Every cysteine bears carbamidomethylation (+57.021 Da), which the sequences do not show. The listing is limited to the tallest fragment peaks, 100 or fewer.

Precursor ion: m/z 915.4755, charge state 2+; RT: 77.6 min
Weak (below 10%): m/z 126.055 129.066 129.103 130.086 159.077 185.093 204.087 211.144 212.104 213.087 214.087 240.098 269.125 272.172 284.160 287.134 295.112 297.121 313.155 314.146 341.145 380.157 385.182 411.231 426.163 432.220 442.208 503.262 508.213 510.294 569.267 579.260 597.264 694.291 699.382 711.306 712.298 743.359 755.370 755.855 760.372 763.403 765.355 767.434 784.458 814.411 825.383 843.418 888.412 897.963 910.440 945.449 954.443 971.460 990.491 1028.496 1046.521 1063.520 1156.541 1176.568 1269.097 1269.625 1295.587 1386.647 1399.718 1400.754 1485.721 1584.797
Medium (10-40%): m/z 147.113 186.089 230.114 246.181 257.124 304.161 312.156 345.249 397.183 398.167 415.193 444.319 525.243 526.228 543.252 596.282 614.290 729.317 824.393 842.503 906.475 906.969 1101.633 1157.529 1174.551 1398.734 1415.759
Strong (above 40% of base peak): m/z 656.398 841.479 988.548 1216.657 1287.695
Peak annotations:
147.113: y1+ +K
246.181: y2+ +V
345.249: y3+ +V
444.319: y4+ +V
656.398: y6+ +PD
784.458: y7+ +Q
841.479: y8+ +G
988.548: y9+ +F
1101.633: y10+ +L
1216.657: y11+ +D
1287.695: y12+ +A
1415.759: y13+ +Q
159.077: b2+ +TG
230.114: b3+ +A
287.134: b4+ +G
415.193: b5+ +Q
543.252: b6+ +Q
614.290: b7+ +A
729.317: b8+ +D
1174.551: b12+
129.103: y1-H2O+
130.086: y1-NH3+
767.434: y7-NH3+
1398.734: y13-NH3+
699.382: y13-H2O++
763.403: y14-H2O++
212.104: b3-H2O+
269.125: b4-H2O+
397.183: b5-H2O+
398.167: b5-NH3+
525.243: b6-H2O+
526.228: b6-NH3+
596.282: b7-H2O+
597.264: b7-NH3+
711.306: b8-H2O+
824.393: b9-H2O+
825.383: b9-NH3+
971.460: b10-H2O+
1156.541: b12-H2O+
1157.529: b12-NH3+
906.475: precursor-H2O++
906.969: precursor-NH3++
129.066: int. GA
185.093: int. PD-CO
186.089: int. GQ
213.087: int. PD
257.124: int. QQ
312.156: int. PDV
314.146: int. GQQ
341.145: int. QPD
385.182: int. AGQQ
510.294: int. PDVVV
Possible sequences:
  TGAGQQADLFGQPDVVVK (0.99)
PTMs: none | Backbone bonds with an ion: 15 of 17 | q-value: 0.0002 | Species: Pristionchus pacificus | Precursor neutral mass: 1828.936 Da | Order not shown by the fragments: T1-G2, P13-D14

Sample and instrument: Species listed for the study: Caenorhabditis briggsae and Pristionchus pacificus. Sample conditions: material: whole animals (gravid adults); genotype: wild type; treatment: IgG control (rabbit IgG); time: adult; extract: immunoprecipitation. Protein digestion was performed with trypsin. The fragmentation method was HCD, and the measurements were made on Q Exactive Plus.